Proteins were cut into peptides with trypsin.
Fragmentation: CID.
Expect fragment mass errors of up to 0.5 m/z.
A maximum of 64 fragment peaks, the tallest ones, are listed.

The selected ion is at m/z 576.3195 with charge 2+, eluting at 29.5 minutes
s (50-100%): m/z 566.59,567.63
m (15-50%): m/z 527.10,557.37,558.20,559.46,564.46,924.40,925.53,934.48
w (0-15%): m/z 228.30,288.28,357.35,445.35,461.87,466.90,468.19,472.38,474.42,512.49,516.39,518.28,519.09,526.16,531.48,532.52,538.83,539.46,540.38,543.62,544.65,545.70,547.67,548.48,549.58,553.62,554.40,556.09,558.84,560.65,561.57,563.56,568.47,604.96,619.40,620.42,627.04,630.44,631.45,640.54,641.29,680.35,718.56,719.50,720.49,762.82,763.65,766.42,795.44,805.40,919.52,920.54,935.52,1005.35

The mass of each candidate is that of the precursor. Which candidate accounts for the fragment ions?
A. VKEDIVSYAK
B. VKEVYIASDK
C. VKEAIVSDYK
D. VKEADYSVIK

Which one? A, VKEDIVSYAK. Matched b and y ions per candidate: 11 for A, 8 for B, 8 for C and 7 for D.

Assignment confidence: secure, 99%
Fragment annotation:
y4 468.19
y6 680.35
y7 795.44
y8 924.40
y9²⁺ 527.10
b2 228.30
b3 357.35
b4 472.38
b8 934.48
a5 557.37
y8+i 925.53
b8+i 935.52